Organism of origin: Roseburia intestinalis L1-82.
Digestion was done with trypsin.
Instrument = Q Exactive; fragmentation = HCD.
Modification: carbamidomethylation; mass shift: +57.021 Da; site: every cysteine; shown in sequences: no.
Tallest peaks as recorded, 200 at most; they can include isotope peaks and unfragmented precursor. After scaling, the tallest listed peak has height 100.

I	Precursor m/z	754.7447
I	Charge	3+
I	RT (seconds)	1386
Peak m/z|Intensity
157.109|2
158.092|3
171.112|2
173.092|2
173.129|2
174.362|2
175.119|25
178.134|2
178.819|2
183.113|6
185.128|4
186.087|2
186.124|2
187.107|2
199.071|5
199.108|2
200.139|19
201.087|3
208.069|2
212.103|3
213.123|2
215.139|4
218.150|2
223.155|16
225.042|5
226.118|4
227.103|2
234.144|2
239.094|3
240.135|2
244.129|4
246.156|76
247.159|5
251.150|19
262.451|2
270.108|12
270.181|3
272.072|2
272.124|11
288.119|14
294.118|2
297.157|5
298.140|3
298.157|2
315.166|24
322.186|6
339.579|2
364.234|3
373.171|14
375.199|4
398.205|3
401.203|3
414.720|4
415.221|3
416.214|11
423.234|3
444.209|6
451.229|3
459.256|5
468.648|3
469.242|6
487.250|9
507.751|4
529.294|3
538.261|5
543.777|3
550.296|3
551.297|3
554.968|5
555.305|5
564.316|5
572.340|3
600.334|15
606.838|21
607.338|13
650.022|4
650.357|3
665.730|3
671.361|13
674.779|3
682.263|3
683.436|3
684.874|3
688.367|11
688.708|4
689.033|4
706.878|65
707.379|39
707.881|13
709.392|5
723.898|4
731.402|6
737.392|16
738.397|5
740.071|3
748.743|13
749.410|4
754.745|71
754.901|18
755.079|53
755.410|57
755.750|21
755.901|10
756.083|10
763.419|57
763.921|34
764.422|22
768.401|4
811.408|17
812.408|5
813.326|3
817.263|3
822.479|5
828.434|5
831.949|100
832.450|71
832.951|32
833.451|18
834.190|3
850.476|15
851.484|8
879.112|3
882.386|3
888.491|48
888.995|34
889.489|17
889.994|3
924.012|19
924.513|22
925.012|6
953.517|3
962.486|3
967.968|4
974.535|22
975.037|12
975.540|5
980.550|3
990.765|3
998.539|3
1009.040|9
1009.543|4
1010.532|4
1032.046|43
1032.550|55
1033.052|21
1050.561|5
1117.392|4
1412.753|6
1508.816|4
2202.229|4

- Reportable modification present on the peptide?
  Negative.

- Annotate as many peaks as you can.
  y1 = 175.119; y2 = 246.156; y3 = 375.199; y7 = 828.434; y7++ = 414.720; y9 = 998.539; y10++ = 550.296; y11++ = 606.838; y12++ = 671.361; y13 = 1412.753; y13++ = 706.878; y14++ = 763.419; y15++ = 831.949; y16++ = 888.491; y17++ = 924.012; y18++ = 974.535; y18+++ = 650.022; y19++ = 1032.046; y19+++ = 688.367; b2 = 200.139; b3 = 315.166; b4 = 416.214; b5 = 487.250; b5++ = 244.129; b6 = 600.334; b7 = 737.392; b8 = 850.476; b10 = 1050.561; b19++ = 1009.040; y1-H2O = 157.109; y1-NH3 = 158.092; y7-NH3 = 811.408; y14-NH3 = 1508.816; b2-NH3 = 183.113; b3-H2O = 297.157; b3-NH3 = 298.140; b4-H2O = 398.205; b5-H2O = 469.242; b14-NH3++ = 709.392; a5 = 459.256; a6 = 572.340; a8 = 822.479; precursor-H2O+++ = 748.743; precursor+++ = 754.745; internal GI = 171.112; internal TA = 173.092; internal AL = 185.128; internal AE = 201.087; internal IT = 215.139; internal LH-CO = 223.155; internal LH = 251.150; internal DTA-H2O = 270.108; internal DTA = 288.119; internal ALH = 322.186; internal LHI = 364.234; internal DTAL = 401.203; internal AEIT = 415.221; internal TALH = 423.234; internal HIAE = 451.229; y2 isotope = 247.159; b3-H2O isotope = 298.157; y11++ isotope = 607.338; y18+++ isotope = 650.357; y19+++ isotope = 688.708; y13++ isotope = 707.379; y13++ 2nd isotope = 707.881; b7 isotope = 738.397; precursor+++ isotope = 755.079; precursor+++ 2nd isotope = 755.410; precursor+++ 3rd isotope = 755.750; y14++ isotope = 763.921; y14++ 2nd isotope = 764.422; y7-NH3 isotope = 812.408; y15++ isotope = 832.450; y15++ 2nd isotope = 832.951; y15++ 3rd isotope = 833.451; b8 isotope = 851.484; y16++ isotope = 888.995; y16++ 2nd isotope = 889.489; y16++ 3rd isotope = 889.994; y17++ isotope = 924.513; y17++ 2nd isotope = 925.012; y18++ isotope = 975.037; y18++ 2nd isotope = 975.540; b19++ isotope = 1009.543; y19++ isotope = 1032.550; y19++ 2nd isotope = 1033.052

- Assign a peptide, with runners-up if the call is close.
  AKDTALHIAEITGIPAREEAR
Match confidence: 99%
Other contenders: none